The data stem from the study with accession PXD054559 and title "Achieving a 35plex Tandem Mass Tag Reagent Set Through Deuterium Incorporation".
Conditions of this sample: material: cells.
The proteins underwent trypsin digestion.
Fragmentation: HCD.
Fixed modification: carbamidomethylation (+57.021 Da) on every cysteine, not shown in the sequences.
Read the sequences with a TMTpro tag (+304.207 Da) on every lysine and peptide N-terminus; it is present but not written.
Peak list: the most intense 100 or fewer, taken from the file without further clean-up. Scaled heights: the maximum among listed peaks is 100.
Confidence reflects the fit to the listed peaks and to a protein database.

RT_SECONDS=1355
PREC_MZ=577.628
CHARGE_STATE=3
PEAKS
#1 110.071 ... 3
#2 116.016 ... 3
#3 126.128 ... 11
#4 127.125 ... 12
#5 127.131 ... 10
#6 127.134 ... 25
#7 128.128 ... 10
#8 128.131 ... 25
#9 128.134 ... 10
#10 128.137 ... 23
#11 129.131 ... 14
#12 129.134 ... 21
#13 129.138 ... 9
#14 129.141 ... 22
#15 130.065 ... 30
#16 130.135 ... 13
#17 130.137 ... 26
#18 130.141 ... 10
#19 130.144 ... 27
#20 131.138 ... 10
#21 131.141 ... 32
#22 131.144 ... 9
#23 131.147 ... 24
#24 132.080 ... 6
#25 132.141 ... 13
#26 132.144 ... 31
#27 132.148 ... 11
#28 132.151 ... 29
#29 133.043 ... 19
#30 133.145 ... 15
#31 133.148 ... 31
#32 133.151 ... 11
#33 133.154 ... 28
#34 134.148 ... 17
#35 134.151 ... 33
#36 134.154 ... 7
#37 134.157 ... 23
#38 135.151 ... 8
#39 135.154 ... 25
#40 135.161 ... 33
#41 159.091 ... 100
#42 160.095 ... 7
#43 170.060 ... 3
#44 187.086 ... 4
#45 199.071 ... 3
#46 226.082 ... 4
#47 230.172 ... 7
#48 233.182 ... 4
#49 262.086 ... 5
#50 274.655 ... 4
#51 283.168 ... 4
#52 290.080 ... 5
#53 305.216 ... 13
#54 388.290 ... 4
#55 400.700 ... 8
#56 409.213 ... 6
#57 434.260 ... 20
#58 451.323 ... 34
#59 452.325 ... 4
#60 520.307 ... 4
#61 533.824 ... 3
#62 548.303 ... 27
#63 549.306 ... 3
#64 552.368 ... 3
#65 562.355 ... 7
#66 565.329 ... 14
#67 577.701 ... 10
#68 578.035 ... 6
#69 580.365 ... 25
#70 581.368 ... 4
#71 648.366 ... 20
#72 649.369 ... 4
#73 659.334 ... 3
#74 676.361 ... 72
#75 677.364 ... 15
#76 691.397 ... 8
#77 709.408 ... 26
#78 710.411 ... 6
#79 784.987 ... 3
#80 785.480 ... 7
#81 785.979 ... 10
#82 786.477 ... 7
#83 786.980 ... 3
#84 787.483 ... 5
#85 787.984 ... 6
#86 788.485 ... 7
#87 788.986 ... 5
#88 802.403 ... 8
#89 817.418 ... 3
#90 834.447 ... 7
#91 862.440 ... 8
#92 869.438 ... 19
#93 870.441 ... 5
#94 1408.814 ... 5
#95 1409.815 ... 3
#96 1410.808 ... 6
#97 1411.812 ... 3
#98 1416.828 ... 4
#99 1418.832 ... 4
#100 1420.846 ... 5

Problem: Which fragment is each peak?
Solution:
ion	m/z
y1 +K	451.323
y2 +E	580.365
y3 +E	709.408
y4 +C	869.438
b1 +E	434.260
b2 +N	548.303
b3 +Q	676.361
b4 +W	862.440
y2-H2O	562.355
y3-H2O	691.397
b3-NH3	659.334
a2	520.307
a3	648.366
a4	834.447
internal-CE-CO	262.086
internal-CE	290.080
Imm-C(cam)	133.043
Imm-W	159.091
cleaved tag	305.216
reporter	126.128
reporter	127.125
reporter	127.131
reporter	127.134
reporter	128.128
reporter	128.131
reporter	128.134
reporter	128.137
reporter	129.131
reporter	129.134
reporter	129.138
reporter	129.141
reporter	130.135
reporter	130.137
reporter	130.141
reporter	130.144
reporter	131.138
reporter	131.141
reporter	131.144
reporter	131.147
reporter	132.141
reporter	132.144
reporter	132.148
reporter	132.151
reporter	133.145
reporter	133.148
reporter	133.151
reporter	133.154
reporter	134.148
reporter	134.151
reporter	134.154
reporter	134.157
reporter	135.151
reporter	135.154
reporter	135.161
Imm-W M+1	160.095
y1 M+1	452.325
b2 M+1	549.306
y2 M+1	581.368
a3 M+1	649.369
b3 M+1	677.364
y3 M+1	710.411
y4 M+1	870.441

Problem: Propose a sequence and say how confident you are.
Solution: ENQWCEEK
Conf.: 99%

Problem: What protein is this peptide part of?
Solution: S-phase kinase-associated protein 1 (SKP1, P63208), residues 156 to 163.

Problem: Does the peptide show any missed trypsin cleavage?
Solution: No.

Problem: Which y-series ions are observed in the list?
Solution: y1, y2, y3 and y4.